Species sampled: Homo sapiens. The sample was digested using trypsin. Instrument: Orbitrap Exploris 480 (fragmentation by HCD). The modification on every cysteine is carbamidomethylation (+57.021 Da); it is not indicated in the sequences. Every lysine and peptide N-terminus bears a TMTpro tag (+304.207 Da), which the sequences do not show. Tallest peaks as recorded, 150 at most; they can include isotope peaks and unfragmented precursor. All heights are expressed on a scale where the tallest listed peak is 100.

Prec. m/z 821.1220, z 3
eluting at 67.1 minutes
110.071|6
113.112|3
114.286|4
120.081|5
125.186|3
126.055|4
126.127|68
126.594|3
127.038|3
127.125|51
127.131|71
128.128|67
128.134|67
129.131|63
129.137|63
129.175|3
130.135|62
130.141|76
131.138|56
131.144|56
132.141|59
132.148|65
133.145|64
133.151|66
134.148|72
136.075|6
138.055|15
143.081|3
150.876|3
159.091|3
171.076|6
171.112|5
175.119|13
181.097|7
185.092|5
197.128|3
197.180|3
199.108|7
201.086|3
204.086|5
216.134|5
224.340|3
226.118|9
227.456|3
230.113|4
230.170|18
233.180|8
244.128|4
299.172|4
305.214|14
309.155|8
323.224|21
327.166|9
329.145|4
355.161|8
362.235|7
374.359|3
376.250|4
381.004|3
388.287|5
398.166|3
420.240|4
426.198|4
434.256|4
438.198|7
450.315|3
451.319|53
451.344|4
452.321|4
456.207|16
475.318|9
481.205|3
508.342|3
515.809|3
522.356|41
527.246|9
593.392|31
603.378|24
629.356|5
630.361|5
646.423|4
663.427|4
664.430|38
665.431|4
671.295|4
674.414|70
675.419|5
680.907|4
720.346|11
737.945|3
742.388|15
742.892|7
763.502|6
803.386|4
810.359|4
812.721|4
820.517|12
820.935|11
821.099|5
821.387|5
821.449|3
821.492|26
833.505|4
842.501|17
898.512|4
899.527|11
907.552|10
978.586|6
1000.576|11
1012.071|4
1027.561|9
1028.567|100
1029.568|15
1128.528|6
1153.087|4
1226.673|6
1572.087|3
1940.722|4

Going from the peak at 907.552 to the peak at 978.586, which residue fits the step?
Difference 71.034, in line with alanine (A) (residue mass 71.037).

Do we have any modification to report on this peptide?
Modifications to report: none.

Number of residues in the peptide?
A total of 20 residues.

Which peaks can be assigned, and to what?
b8+	1028.567
reporter	130.141
reporter	134.148
reporter	127.131
b4+	674.414
reporter	126.127
reporter	128.134
reporter	128.128
reporter	133.151
reporter	132.148
reporter	133.145
reporter	129.137
reporter	129.131
reporter	130.135
reporter	132.141
reporter	131.138
reporter	131.144
y1+	451.319
reporter	127.125
y2+	522.356
y4+	664.430
y3+	593.392
b3+	603.378
b6+	842.501
internal EPTQ	456.207
b8+ isotope	1029.568
tag ion	305.214
b7+	899.527
a8+	1000.576
y7+	907.552
internal PTQ	327.166
internal PAG	226.118
internal PTQEA	527.246
b2+	475.318
internal PAGE	355.161
internal PTQ-H2O	309.155
internal PT	199.108
internal PT-H2O	181.097
b1+	362.235
y8+	978.586
b10+	1226.673
y5+	763.502
b4+ isotope	675.419
internal VA	171.112
y4-H2O+	646.423
y4+ isotope	665.431
internal QEA	329.145
internal SGV	244.128
internal TQ	230.113
internal GVAA	299.172
y1+ isotope	452.321
internal AA	143.081
internal EA	201.086

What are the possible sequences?
GLQAPAGEPTQEASGVAAAK
Conf.: confident, 99%

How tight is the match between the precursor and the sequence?
The computed m/z is 821.1229; the error is therefore -1.1 ppm.

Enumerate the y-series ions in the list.
y1, y2, y3, y4, y5, y7 and y8.